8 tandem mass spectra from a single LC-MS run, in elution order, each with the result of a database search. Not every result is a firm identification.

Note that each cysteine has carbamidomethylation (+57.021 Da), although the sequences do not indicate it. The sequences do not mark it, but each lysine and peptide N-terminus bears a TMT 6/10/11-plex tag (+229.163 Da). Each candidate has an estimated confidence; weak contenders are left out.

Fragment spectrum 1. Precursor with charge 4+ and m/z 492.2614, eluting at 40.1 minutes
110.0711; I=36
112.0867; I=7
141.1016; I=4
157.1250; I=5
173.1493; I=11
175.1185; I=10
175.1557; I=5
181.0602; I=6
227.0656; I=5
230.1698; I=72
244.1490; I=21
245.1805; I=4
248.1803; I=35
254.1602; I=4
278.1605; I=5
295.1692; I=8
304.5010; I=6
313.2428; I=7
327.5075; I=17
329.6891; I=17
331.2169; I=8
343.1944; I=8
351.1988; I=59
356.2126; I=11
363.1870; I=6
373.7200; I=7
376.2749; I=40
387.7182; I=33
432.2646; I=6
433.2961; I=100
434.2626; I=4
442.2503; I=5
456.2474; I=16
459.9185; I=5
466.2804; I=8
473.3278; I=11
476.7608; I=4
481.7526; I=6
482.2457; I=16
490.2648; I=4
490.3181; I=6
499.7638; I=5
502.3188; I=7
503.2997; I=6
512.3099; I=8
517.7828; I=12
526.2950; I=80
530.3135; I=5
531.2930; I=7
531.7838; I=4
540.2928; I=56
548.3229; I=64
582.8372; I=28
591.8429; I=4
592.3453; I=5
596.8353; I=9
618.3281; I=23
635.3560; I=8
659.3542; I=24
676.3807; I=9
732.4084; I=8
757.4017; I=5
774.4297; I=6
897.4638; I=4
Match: TTADRHS[+79.9663]VIQN[+0.9840]GK, probability 0.90
Calculated monoisotopic mass: 1965.0087 Da | Backbone bonds with an ion: 10 of 12
Annotation: 110.0711 (immonium H), 112.0867 (immonium R-NH3), 230.1698 (cleaved tag), 304.5010 (b_6+++), 331.2169 (b_1), 376.2749 (y_1), 387.7182 (b_5++), 432.2646 (b_2), 433.2961 (y_2), 456.2474 (b_6++), 503.2997 (b_3), 530.3135 (y_3-H2O), 531.2930 (y_3-NH3), 540.2928 (b_8-H3PO4++), 548.3229 (y_3), 596.8353 (b_9-H3PO4++), 618.3281 (b_4), 659.3542 (y_4-NH3), 676.3807 (y_4), 757.4017 (b_5-NH3), 774.4297 (b_5)

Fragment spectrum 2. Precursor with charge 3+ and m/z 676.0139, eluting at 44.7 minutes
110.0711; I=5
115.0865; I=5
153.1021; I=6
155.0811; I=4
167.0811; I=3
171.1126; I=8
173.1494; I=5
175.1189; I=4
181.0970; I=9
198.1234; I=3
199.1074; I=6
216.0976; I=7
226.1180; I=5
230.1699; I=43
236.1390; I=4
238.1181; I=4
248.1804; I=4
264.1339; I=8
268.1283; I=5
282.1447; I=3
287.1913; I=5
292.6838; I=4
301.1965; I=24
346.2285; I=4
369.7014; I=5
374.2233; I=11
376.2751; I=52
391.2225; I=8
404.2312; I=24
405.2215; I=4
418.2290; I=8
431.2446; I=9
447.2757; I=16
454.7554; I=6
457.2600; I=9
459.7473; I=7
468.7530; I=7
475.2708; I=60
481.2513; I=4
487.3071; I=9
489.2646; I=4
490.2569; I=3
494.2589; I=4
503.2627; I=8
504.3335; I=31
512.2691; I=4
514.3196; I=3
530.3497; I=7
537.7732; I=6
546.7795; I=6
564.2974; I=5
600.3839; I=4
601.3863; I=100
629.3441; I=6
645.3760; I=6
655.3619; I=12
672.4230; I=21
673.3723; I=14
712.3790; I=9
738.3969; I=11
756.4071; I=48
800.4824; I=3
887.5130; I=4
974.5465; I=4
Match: GSTPTT[+79.9663]PTSSQAPQK, probability 0.90 or GSTPTTPT[+79.9663]SSQAPQK, probability 0.05
The peaks do not settle the modification site.
Calculated monoisotopic mass: 2025.0185 Da | Backbone bonds with an ion: 11 of 14
Annotation, taking the likeliest candidate: 171.1126 (int TP-CO), 181.0970 (int TP-H2O), 198.1234 (int PQ-CO), 199.1074 (int TP), 216.0976 (int SQ), 226.1180 (int PQ), 230.1699 (cleaved tag), 287.1913 (b_1), 292.6838 (y_3-NH3++), 301.1965 (y_3++), 346.2285 (a_2), 374.2233 (b_2), 376.2751 (y_1), 447.2757 (a_3), 457.2600 (b_3-H2O), 475.2708 (b_3), 487.3071 (y_2-NH3), 504.3335 (y_2), 601.3863 (y_3), 645.3760 (a_5), 655.3619 (b_5-H2O), 672.4230 (y_4), 673.3723 (b_5), 756.4071 (b_6-H3PO4), 800.4824 (y_5), 887.5130 (y_6), 974.5465 (y_7)

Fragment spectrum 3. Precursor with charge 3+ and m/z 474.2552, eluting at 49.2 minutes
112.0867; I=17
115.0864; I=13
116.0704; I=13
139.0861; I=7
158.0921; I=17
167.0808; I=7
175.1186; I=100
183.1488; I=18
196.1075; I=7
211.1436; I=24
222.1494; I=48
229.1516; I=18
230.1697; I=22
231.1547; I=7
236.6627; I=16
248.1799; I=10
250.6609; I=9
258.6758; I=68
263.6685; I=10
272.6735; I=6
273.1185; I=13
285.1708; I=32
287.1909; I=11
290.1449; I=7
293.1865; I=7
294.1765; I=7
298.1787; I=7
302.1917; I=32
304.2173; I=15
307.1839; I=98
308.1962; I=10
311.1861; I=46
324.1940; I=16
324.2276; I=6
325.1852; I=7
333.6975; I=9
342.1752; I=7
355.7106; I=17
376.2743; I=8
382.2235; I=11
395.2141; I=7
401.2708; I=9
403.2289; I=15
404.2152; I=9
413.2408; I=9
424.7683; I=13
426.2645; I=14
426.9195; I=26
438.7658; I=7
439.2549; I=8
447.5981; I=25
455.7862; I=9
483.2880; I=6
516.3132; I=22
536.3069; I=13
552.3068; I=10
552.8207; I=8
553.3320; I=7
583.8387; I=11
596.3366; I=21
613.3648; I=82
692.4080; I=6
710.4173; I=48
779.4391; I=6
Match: GRTS[+79.9663]PPLLDR, probability 0.95
Calculated monoisotopic mass: 1419.7438 Da | Backbone bonds with an ion: 9 of 9
Annotation: 112.0867 (immonium R-NH3), 158.0921 (y_1-NH3), 175.1186 (y_1), 183.1488 (int PL-CO), 211.1436 (int PL), 222.1494 (b_2++), 230.1697 (cleaved tag), 263.6685 (b_3-H2O++), 272.6735 (b_3++), 273.1185 (y_2-NH3), 287.1909 (b_1), 290.1449 (y_2), 298.1787 (y_5-H2O++), 307.1839 (y_5++), 308.1962 (int PPL), 324.2276 (int PLL), 355.7106 (y_6++), 403.2289 (y_3), 426.2645 (b_2-NH3), 439.2549 (int PLLD), 516.3132 (y_4), 536.3069 (int PPLLD), 596.3366 (y_5-NH3), 613.3648 (y_5), 692.4080 (y_6-H2O), 710.4173 (y_6), 779.4391 (y_7-H3PO4)

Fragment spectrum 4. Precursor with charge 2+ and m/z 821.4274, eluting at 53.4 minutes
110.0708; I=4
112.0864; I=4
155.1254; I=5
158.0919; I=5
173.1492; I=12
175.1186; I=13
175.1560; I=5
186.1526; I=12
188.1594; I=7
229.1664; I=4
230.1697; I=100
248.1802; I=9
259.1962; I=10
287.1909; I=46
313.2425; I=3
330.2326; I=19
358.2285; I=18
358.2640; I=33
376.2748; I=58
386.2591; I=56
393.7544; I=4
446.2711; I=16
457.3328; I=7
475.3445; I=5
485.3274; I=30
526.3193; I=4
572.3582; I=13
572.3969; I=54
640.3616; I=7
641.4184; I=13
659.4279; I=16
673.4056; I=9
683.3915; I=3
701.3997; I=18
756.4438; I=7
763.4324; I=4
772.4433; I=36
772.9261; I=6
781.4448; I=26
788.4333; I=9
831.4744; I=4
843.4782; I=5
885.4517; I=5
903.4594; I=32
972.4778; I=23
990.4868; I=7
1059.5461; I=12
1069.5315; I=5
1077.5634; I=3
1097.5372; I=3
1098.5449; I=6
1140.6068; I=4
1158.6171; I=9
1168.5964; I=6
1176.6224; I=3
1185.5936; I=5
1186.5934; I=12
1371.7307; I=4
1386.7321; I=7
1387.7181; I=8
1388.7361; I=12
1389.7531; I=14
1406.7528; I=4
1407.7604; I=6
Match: GVVSESDS[+79.9663]PVK, probability 0.99
Calculated monoisotopic mass: 1640.8428 Da | Backbone bonds with an ion: 10 of 10
Annotation: 230.1697 (cleaved tag), 259.1962 (a_1), 287.1909 (b_1), 358.2640 (a_2), 376.2748 (y_1), 386.2591 (b_2), 457.3328 (a_3), 475.3445 (y_2), 485.3274 (b_3), 572.3582 (b_4), 572.3969 (y_3), 641.4184 (y_4-H3PO4), 673.4056 (a_5), 683.3915 (b_5-H2O), 701.3997 (b_5), 756.4438 (y_5-H3PO4), 772.4433 (parent-H3PO4++), 788.4333 (b_6), 843.4782 (y_6-H3PO4), 885.4517 (b_7-H2O), 903.4594 (b_7), 972.4778 (b_8-H3PO4), 1059.5461 (y_8-H3PO4), 1069.5315 (b_9-H3PO4), 1158.6171 (y_9-H3PO4), 1168.5964 (b_10-H3PO4)

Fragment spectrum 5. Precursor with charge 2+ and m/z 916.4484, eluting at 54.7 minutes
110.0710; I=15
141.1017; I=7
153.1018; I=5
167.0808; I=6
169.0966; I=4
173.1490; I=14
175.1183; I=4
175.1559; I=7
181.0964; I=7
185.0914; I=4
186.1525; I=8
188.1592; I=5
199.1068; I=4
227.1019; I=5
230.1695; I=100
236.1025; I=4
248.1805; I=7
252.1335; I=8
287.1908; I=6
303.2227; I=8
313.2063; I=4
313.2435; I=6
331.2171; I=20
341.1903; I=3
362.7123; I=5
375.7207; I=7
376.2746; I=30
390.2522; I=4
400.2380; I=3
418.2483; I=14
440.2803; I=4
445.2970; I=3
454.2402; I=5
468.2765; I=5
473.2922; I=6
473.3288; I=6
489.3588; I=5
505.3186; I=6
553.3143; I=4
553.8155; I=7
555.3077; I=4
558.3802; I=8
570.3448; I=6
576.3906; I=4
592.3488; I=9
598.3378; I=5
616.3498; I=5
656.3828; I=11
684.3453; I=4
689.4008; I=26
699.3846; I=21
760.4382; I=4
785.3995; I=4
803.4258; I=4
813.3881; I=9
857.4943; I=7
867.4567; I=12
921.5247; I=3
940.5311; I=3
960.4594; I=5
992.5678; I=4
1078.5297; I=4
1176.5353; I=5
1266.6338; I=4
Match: THSEEFT[+79.9663]N[+0.9840]SLK, probability 0.90
Calculated monoisotopic mass: 1830.8807 Da | Backbone bonds with an ion: 9 of 10
Annotation: 110.0710 (immonium H), 230.1695 (cleaved tag), 303.2227 (a_1), 331.2171 (b_1), 376.2746 (y_1), 440.2803 (a_2), 468.2765 (b_2), 489.3588 (y_2), 555.3077 (b_3), 558.3802 (y_3-H2O), 576.3906 (y_3), 684.3453 (b_4), 785.3995 (a_5), 813.3881 (b_5), 867.4567 (parent-H3PO4++), 921.5247 (y_6-H3PO4), 960.4594 (b_6), 1266.6338 (y_9-H3PO4)

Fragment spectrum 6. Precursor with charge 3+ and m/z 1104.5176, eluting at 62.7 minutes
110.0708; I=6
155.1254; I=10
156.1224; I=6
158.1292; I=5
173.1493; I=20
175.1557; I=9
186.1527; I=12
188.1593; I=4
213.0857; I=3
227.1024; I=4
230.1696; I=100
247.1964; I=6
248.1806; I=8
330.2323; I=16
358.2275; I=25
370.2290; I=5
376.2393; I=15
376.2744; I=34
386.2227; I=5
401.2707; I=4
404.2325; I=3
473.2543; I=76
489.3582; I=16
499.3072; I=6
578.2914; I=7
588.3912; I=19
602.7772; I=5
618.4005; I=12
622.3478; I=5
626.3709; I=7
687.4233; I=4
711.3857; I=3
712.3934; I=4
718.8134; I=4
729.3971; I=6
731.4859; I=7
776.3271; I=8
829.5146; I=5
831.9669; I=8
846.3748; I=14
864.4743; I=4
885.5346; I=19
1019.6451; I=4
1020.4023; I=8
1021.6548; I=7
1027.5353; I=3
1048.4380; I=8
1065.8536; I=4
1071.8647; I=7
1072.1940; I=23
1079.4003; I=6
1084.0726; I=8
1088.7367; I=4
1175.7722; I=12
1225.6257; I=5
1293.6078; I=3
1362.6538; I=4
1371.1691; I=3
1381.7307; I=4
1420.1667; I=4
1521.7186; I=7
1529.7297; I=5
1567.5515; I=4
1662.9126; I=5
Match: QN[+0.9840]GS[+79.9663]NDSDRYSDNEEDSKIELK, probability 0.90
Calculated monoisotopic mass: 3310.5447 Da | Backbone bonds with an ion: 9 of 21
Annotation: 230.1696 (cleaved tag), 330.2323 (a_1), 358.2275 (b_1), 376.2744 (y_1), 473.2543 (b_2), 489.3582 (y_2), 588.3912 (y_6++), 618.4005 (y_3), 687.4233 (int SKIE), 718.8134 (b_11-H3PO4++), 731.4859 (y_4), 776.3271 (b_12-H3PO4++), 831.9669 (y_10++), 1071.8647 (parent-H3PO4+++), 1072.1940 (parent-H3PO4+++ iso1), 1084.0726 (y_14-NH3++), 1088.7367 (y_5), 1175.7722 (y_6), 1371.1691 (y_20-H3PO4++), 1662.9126 (y_10)

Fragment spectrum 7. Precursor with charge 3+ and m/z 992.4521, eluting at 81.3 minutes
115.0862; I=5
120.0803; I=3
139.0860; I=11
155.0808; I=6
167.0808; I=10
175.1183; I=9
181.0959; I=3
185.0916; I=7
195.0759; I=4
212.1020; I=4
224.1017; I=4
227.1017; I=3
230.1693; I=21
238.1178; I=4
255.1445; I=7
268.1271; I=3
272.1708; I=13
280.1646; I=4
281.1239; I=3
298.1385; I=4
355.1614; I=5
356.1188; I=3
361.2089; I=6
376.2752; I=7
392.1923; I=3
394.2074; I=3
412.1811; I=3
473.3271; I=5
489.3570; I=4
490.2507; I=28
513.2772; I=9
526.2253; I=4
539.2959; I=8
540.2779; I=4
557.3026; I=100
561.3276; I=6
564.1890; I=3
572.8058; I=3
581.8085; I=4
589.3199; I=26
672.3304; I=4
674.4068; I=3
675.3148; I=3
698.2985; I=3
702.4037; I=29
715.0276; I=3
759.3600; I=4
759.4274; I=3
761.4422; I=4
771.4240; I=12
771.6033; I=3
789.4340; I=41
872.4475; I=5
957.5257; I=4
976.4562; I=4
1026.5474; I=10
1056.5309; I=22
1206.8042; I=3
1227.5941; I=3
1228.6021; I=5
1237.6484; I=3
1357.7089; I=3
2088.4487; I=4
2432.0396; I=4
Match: MEVLS[+79.9663]PAS[+79.9663]P[+15.9949]GGLSDGNPSLSDPSTPR picked at isotope +2, probability 0.90 or MEVLS[+79.9663]P[+15.9949]AS[+79.9663]PGGLSDGNPSLSDPSTPR picked at isotope +2, probability 0.05
The peaks do not settle the modification site.
Calculated monoisotopic mass: 2972.3079 Da | Backbone bonds with an ion: 12 of 25
Annotation, taking the likeliest candidate: 167.0808 (int PS-H2O), 175.1183 (y_1), 185.0916 (int PS), 212.1020 (int NP), 230.1693 (cleaved tag), 255.1445 (y_2-NH3), 272.1708 (y_2), 361.2089 (b_1), 490.2507 (b_2), 539.2959 (y_5-H2O), 540.2779 (y_5-NH3), 557.3026 (y_5), 561.3276 (a_3), 589.3199 (b_3), 672.3304 (y_6), 674.4068 (a_4), 702.4037 (b_4), 759.3600 (y_7), 771.4240 (b_5-H3PO4), 872.4475 (y_8), 1056.5309 (y_10), 1227.5941 (y_12), 1228.6021 (y_12 iso1)

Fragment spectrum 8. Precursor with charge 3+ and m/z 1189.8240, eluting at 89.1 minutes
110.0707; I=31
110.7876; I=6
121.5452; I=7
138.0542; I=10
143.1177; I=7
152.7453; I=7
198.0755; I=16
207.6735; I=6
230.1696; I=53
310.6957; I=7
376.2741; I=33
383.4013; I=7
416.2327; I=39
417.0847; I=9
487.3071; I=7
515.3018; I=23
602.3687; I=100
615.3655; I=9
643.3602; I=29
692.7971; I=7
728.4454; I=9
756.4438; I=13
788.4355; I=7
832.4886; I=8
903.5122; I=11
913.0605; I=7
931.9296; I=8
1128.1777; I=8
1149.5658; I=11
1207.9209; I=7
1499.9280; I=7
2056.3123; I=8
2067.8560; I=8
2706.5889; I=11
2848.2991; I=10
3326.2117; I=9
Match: ADVQLFMDDDS[+79.9663]YS[+79.9663]HHS[+79.9663]GLEYADPEK, probability 0.20 or ADVQLFMDDDS[+79.9663]YSHHS[+79.9663]GLEY[+79.9663]ADPEK, probability 0.15 or ADVQLFMDDDSYS[+79.9663]HHS[+79.9663]GLEY[+79.9663]ADPEK, probability 0.10 or ADVQLFMDDDS[+79.9663]YS[+79.9663]HHSGLEY[+79.9663]ADPEK, probability 0.10
The peaks do not settle the modification site.
Annotation, taking the likeliest candidate: 110.0707 (immonium H), 230.1696 (cleaved tag), 376.2741 (y_1), 416.2327 (b_2), 487.3071 (a_3), 515.3018 (b_3), 602.3687 (y_3), 615.3655 (a_4), 643.3602 (b_4), 728.4454 (a_5), 756.4438 (b_5), 788.4355 (y_5), 903.5122 (b_6), 1149.5658 (b_8)

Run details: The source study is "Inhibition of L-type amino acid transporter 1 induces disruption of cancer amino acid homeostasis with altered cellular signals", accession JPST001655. Taxonomy: Homo sapiens. Sample conditions: material: biliary tract cancer cells; strain: KKU-100; time: 15 min; extract: Fe(III)-IMAC phosphopeptide enrichment. Digestion of the proteins employed trypsin. The instrument was Q Exactive.